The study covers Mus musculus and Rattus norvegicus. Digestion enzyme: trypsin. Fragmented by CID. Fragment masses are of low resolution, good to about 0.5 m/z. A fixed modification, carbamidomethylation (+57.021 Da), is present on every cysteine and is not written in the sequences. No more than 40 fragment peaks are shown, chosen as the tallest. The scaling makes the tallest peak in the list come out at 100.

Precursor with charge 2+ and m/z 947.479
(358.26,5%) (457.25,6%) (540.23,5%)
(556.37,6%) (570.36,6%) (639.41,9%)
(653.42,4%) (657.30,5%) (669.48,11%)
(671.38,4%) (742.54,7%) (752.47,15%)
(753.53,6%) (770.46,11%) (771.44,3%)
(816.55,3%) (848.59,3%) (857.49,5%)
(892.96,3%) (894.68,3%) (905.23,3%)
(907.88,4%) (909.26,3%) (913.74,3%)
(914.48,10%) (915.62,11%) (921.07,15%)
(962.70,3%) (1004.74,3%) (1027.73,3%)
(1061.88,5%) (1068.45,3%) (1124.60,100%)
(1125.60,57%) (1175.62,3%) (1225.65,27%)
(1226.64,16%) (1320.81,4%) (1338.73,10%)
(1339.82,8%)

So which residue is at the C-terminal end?
R, arginine.

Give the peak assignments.
y6 = 857.49, y7 +G = 914.48, y9 +PL = 1124.60, y10 +T = 1225.65, y11 +L = 1338.73, y14^2 +EEV = 848.59, b4 = 457.25, b5 +V = 556.37, b6 +L = 669.48, b7 +T = 770.46, y11-18 = 1320.81, b7-18 = 752.47, b9-18 = 962.70, b7-18 M+1 = 753.53, b7 M+1 = 771.44, y9 M+1 = 1125.60, y10 M+1 = 1226.64, y11 M+1 = 1339.82

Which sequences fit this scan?
VVEEVLTPLGDCFM(ox)LR, probability 99%

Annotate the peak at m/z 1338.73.
The ion y11 accounts for m/z 1338.73: the last 11 residues (LTPLGDCFMLR), charge 1+.

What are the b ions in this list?
b4, b5, b6 and b7.

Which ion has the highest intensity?
The signal at m/z 1124.60 is annotated y9: the last 9 residues (PLGDCFMLR), charge 1+.